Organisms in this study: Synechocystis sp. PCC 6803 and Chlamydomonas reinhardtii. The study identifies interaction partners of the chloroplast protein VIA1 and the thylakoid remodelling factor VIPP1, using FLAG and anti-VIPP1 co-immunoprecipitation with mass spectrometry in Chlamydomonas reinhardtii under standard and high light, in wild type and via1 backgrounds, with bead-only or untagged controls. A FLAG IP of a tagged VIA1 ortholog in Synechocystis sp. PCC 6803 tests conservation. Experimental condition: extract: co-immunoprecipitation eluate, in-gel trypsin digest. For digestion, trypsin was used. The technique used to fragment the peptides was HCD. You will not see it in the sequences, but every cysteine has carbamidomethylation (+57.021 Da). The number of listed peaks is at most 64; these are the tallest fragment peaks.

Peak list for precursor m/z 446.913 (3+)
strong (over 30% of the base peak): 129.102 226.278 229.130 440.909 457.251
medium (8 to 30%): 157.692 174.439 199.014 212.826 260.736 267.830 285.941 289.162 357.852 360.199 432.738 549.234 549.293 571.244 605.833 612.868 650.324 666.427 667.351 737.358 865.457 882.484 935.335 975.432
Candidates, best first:
* QLGRPDSKPAGGR | 0.99
Elemental formula: C55H95N21O18 | Monoisotopic mass: 1337.7164 Da | Intensity explained: 55% | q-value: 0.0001 | Neutral mass: 1337.717 Da
Fragment matches:
* 229.130 = y5^2
* 289.162 = y3
* 360.199 = y4
* 432.738 = b8-H2O^2
* 440.909 = precursor-H2O^3
* 457.251 = y5
* 549.293 = y11^2
* 605.833 = y12^2
* 650.324 = b6-NH3
* 667.351 = b6
* 737.358 = b7-NH3
* 865.457 = b8-NH3
* 882.484 = b8